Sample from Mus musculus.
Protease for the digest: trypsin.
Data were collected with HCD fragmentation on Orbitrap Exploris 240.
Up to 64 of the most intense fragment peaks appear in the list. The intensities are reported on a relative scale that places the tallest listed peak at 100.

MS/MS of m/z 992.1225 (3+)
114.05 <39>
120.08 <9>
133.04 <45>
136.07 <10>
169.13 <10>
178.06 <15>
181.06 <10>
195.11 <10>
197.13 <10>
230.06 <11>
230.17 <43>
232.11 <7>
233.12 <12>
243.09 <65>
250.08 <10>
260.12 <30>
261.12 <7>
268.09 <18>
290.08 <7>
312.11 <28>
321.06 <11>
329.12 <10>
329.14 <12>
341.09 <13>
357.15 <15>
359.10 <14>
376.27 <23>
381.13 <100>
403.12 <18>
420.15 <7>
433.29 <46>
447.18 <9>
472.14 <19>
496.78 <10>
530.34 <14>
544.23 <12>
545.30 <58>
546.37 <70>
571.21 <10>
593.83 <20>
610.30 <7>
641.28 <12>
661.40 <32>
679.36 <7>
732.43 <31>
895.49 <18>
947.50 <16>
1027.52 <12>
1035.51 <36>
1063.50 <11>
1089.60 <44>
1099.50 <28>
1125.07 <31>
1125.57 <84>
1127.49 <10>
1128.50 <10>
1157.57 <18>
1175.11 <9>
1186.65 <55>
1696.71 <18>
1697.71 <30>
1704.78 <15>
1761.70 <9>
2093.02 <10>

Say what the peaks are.
b1 at 114.05, immonium C(cam) at 133.04, immonium Y at 136.07, whole tag at 230.17, b2 at 243.09, internal C[+57.0215]VP at 357.15, y1 at 376.27, b3 at 403.12, y2 at 433.29, internal PYAD at 447.18, y7^2 at 496.78, internal PPYAD at 544.23, y8^2 at 545.30, y3 at 546.37, y9^2 at 593.83, internal PVC[+57.0215]PR at 610.30, internal PPPYAD at 641.28, y4 at 661.40, y5 at 732.43, y6 at 895.49, y8 at 1089.60, y9 at 1186.65

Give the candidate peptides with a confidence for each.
{"[+42.0106]-AEC[+57.0215]C[+57.0215]VPVC[+57.0215]PRPM[+15.9949]C[+57.0215]IPPPYADLGK[+229.1629]": "99%"}

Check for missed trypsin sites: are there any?
None.

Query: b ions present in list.
b1, b2 and b3.